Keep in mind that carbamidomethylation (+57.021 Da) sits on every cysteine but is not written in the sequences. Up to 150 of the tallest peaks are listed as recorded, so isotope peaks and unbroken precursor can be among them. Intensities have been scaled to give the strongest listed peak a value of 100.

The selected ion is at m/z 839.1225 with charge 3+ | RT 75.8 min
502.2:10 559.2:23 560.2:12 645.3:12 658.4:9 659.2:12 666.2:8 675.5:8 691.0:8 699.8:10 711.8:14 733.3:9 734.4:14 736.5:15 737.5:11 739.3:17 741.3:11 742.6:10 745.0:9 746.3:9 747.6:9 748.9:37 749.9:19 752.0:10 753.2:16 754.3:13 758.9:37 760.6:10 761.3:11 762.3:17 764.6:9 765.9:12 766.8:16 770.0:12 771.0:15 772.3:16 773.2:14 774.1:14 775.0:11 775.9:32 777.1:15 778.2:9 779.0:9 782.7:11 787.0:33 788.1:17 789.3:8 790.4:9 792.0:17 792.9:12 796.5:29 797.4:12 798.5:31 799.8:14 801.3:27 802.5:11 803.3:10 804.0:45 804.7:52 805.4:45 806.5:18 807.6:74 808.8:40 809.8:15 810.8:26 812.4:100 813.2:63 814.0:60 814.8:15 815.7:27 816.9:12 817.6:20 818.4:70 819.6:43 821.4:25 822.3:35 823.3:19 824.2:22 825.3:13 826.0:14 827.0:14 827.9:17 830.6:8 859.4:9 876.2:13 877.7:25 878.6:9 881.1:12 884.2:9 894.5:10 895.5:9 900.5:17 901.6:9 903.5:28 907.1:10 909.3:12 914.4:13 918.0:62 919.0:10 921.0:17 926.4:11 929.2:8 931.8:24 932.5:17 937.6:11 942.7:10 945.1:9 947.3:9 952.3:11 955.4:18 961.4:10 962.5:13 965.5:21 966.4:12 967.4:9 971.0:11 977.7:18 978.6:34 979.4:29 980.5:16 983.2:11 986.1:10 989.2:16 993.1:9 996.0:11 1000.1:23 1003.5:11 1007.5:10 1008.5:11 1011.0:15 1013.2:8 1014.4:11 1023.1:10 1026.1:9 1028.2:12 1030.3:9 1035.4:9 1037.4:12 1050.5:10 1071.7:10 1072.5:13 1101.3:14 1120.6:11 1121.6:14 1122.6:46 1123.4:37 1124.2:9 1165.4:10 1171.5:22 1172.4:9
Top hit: unknown
Neutral mass: 2514.346 Da

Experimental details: Protease for the digest: trypsin. Acquired with CID fragmentation. Low-resolution MS/MS; allow 0.5 m/z on fragment masses.